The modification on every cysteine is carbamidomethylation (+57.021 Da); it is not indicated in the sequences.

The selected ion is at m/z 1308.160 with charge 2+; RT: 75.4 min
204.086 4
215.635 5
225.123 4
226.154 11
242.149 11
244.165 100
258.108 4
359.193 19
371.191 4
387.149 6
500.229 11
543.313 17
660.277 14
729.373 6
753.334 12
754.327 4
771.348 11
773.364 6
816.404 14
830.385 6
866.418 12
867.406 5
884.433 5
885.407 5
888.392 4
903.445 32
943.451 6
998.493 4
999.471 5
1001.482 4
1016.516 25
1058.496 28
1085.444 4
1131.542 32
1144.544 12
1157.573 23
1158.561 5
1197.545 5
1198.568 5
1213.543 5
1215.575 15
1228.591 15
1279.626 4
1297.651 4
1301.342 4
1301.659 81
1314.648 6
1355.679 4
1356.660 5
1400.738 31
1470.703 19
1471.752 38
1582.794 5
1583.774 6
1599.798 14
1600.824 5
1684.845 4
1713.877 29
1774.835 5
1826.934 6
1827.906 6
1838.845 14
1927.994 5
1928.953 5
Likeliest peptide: LQEESTTLNQAVGLDISSGEAIDPK, probability 99%
Monoisotopic mass: 2614.2974 Da | Intensity explained: 70% | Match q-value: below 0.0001 | Source protein: T-complex protein 1 subunit zeta (100116924, A0A7M7G7V0)
Peaks accounted for: 225.123 b2-NH3, 226.154 y2-H2O, 242.149 b2, 244.165 y2, 258.108 int QE, 359.193 y3, 371.191 b3, 387.149 int QEE, 500.229 b4, 543.313 y5, 729.373 y7, 771.348 b7-H2O, 816.404 y8, 884.433 b8-H2O, 885.407 b8-NH3, 903.445 y9, 998.493 b9-H2O, 999.471 b9-NH3, 1016.516 y10, 1131.542 y11, 1144.544 b10, 1198.568 b11-NH3, 1215.575 b11, 1297.651 b12-NH3, 1301.659 y13, 1314.648 b12, 1400.738 y14, 1471.752 y15, 1582.794 y16-NH3, 1599.798 b15, 1713.877 y17, 1826.934 y18, 1927.994 y19

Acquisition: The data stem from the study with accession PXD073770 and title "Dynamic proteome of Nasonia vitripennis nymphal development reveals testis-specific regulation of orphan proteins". Organism of origin: Nasonia vitripennis. Proteomic profiling of heads, legs and testes of Nasonia vitripennis males across four successive pupal stages (white, red-eyed white, bicolor, black nymph), with a focus on testis differentiation. Each tissue and stage was sampled as three independent pools of 64 wasps. The digesting enzyme was trypsin. Spectra from Q Exactive HF.